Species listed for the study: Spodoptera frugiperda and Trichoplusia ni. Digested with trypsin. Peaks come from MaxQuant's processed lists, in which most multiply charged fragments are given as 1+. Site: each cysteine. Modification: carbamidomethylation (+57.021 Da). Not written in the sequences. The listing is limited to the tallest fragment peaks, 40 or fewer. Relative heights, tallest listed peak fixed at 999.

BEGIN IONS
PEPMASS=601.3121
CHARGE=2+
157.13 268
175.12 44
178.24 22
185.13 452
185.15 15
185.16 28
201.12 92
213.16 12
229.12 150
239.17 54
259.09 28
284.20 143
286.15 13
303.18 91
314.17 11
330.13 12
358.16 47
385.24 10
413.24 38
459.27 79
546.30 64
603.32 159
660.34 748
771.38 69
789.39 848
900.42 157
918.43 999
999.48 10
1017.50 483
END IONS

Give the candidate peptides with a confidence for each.
ALVEEGGSGVGAR [0.99]

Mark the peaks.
[(175.12, "y1"), (303.18, "y3"), (459.27, "y5"), (546.30, "y6"), (603.32, "y7"), (660.34, "y8"), (789.39, "y9"), (918.43, "y10"), (1017.50, "y11"), (185.13, "b2"), (284.20, "b3"), (413.24, "b4"), (286.15, "y3-NH3"), (771.38, "y9-H2O"), (900.42, "y10-H2O"), (999.48, "y11-H2O"), (157.13, "a2"), (185.16, "int(LV-CO)"), (201.12, "int(VE-CO)"), (213.16, "int(LV)"), (229.12, "int(VE)"), (259.09, "int(EE)"), (358.16, "int(VEE)")]

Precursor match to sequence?
theoretical_mz=601.3122; error=-0.2 ppm.